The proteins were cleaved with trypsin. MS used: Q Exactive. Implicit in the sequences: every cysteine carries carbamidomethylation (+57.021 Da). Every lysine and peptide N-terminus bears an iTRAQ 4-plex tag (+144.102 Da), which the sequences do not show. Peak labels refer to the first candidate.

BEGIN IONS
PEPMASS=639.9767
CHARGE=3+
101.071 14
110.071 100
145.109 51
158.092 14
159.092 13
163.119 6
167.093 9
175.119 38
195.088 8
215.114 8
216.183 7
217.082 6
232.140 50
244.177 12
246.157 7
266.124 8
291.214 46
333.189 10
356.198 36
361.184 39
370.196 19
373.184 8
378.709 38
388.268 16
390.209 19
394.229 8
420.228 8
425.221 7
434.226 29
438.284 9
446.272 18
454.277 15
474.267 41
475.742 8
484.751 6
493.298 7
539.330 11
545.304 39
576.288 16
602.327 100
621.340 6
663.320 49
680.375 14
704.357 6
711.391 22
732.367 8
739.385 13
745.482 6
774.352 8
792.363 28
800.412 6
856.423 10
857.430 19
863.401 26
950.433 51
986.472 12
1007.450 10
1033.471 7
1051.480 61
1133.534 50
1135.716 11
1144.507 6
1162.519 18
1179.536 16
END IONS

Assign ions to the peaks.
175.119 [y(1) +R], 333.189 [y(3) +TG], 390.209 [y(4) +G], 576.288 [y(5) +W], 663.320 [y(6) +S], 792.363 [y(7) +E], 863.401 [y(8) +A], 950.433 [y(9) +S], 1051.480 [y(10) +T], 1179.536 [y(11) +Q], 232.140 [b(1) +S], 361.184 [b(2) +E], 474.267 [b(3) +L], 545.304 [b(4) +A], 602.327 [b(5) +G], 739.385 [b(6) +H], 370.196 [b(6)^2], 434.226 [b(7)^2 +Q], 484.751 [b(8)^2 +T], 158.092 [y(1)-17], 215.114 [y(2)-17], 373.184 [y(4)-17], 774.352 [y(7)-18], 1033.471 [y(10)-18], 1162.519 [y(11)-17], 425.221 [b(7)-18^2], 475.742 [b(8)-18^2], 446.272 [a(3)], 711.391 [a(6)], 167.093 [int(GH-28)], 195.088 [int(GH)], 217.082 [int(ES)], 266.124 [int(HQ)], 101.071 [imm(Q)], 110.071 [imm(H)], 159.092 [imm(W)], 145.109 [intact tag]

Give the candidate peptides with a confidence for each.
SELAGHQTSAESWGTGR (0.99)